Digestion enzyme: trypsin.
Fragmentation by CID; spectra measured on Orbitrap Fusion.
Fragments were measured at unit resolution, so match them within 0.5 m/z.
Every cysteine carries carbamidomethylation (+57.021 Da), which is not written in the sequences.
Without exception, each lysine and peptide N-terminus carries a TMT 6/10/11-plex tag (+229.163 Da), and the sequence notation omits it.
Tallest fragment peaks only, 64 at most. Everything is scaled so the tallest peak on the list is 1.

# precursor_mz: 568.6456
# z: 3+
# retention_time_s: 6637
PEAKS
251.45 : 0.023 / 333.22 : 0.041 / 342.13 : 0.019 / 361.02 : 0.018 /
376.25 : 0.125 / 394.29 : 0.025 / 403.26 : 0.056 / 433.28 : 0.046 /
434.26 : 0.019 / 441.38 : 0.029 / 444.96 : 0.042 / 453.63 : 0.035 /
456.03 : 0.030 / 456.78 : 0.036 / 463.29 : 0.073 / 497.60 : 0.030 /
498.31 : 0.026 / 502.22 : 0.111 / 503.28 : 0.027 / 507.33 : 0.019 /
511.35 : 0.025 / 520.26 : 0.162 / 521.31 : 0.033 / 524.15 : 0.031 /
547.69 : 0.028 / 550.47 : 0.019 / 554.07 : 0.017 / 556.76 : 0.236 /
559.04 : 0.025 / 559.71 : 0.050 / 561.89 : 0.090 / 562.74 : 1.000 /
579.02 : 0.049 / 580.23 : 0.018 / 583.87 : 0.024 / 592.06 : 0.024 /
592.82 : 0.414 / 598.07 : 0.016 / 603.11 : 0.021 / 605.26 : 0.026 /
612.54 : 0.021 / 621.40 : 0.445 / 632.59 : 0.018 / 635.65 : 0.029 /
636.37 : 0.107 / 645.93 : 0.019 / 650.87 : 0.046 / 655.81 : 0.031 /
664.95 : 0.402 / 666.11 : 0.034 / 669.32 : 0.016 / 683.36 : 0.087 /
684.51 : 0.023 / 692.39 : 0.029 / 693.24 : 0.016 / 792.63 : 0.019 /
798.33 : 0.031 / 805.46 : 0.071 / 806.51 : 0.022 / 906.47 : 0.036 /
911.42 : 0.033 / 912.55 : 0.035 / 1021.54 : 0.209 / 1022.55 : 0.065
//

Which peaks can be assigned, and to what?
376.25: y1 | 403.26: b5^2 | 463.29: y2 | 502.22: b7-18^2 or y3-18 | 511.35: b7^2 | 520.26: y3 | 521.31: y3 M+1 | 562.74: precursor-18^3 | 592.82: b8^2 | 605.26: b3 | 621.40: b9^2 | 664.95: b10^2 | 683.36: y4 | 684.51: y4 M+1 | 692.39: b4 | 693.24: b4 M+1 | 798.33: y5 | 805.46: b5 | 806.51: b5 M+1 | 906.47: b6 | 1021.54: b7 | 1022.55: b7 M+1

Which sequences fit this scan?
VEFSLTDYGSK - 99%

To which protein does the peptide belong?
Collagen alpha-3(VI) chain (COL6A3, P12111), residues 2685 to 2695.

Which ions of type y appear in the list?
y1, y2, y3, y4 and y5.

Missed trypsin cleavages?
There are none.

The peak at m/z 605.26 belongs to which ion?
The identity of the m/z 605.26 peak is b3: the first 3 residues (VEF), charge 1+.